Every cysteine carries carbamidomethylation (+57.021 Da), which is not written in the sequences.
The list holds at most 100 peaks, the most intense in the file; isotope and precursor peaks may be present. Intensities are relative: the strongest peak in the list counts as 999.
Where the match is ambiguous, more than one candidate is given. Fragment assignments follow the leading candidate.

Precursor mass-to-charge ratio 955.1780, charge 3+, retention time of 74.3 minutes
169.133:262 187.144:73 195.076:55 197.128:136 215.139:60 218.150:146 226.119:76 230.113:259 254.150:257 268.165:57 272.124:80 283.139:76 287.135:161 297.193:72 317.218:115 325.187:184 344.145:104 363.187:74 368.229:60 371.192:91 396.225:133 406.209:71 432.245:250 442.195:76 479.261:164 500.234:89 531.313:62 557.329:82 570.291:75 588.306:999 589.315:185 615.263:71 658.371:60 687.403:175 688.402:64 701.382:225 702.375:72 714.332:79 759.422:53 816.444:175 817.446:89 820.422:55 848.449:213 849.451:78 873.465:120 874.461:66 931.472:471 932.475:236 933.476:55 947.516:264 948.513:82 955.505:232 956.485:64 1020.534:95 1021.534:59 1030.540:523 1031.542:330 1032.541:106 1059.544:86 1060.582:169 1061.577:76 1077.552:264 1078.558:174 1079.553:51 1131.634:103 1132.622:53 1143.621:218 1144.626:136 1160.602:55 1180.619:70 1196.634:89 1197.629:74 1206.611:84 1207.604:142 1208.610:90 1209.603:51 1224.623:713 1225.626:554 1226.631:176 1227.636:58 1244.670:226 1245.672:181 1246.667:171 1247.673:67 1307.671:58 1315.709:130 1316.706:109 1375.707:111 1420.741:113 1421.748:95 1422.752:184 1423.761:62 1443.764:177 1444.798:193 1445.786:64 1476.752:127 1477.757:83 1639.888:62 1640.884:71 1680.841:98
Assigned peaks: 218.150 = y(2) +AK; 317.218 = y(3) +V; 432.245 = y(4) +D; 531.313 = y(5) +V; 687.403 = y(7) +VG; 816.444 = y(8) +E; 931.472 = y(9) +D; 1030.540 = y(10) +V; 1143.621 = y(11) +L; 1244.670 = y(12) +T; 1315.709 = y(13) +A; 1443.764 = y(15) +GA; 1639.888 = y(17) +PV; 557.329 = b(5); 658.371 = b(6) +T; 759.422 = b(7) +T; 873.465 = b(8) +N; 1020.534 = b(9) +F; 1077.552 = b(10) +G; 1224.623 = b(11) +F; 1420.741 = b(13) +PV; 1059.544 = b(10)-H2O; 1206.611 = b(11)-H2O; 1207.604 = b(11)-NH3; 1196.634 = a(11); 169.133 = internal-PV-CO; 187.144 = internal-LT-CO; 197.128 = internal-PV; 215.139 = internal-LT; 254.150 = internal-PVG; 272.124 = internal-GVD; 325.187 = internal-PVGA; 344.145 = internal-VDE; 371.192 = internal-VGVD; 396.225 = internal-PVGAA; 688.402 = y(7) M+1; 817.446 = y(8) M+1; 874.461 = b(8) M+1; 932.475 = y(9) M+1; 933.476 = y(9) M+2; 1021.534 = b(9) M+1; 1031.542 = y(10) M+1; 1032.541 = y(10) M+2; 1078.558 = b(10) M+1; 1079.553 = b(10) M+2; 1144.626 = y(11) M+1; 1197.629 = a(11) M+1; 1208.610 = b(11)-NH3 M+1; 1209.603 = b(11)-NH3 M+2; 1225.626 = b(11) M+1; 1226.631 = b(11) M+2; 1227.636 = b(11) M+3; 1245.672 = y(12) M+1; 1316.706 = y(13) M+1; 1421.748 = b(13) M+1; 1640.884 = y(17) M+1
Peptide call: KLDSLTTNFGFPVGAATLVDEVGVDVAK
Match confidence: confident, 99%
Intensity explained: 61%
Bonds covered: 19 of 27
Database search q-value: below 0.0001
Residues whose order the peaks leave open: K1-L5, P12-V13, G14-A15, V22-G23, A27-K28
Likely co-fragmented peptide: TQGFTEDAIVFLPQTDK (2+, m/z 955.48): 230.113 = b(2); 287.135 = b(3); 363.187 = y(3); 701.382 = y(6); 848.449 = y(7); 947.516 = y(8); 1131.634 = y(10); 1246.667 = y(11); 1375.707 = y(12); 1476.752 = y(13); 1680.841 = y(15)

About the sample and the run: This one is from Zalophus californianus. Recorded for this sample: material: cerebrospinal fluid; setting: stranded animals in rehabilitation, collected post-mortem. Digestion protease: trypsin. Instrument of acquisition: Orbitrap Fusion Lumos.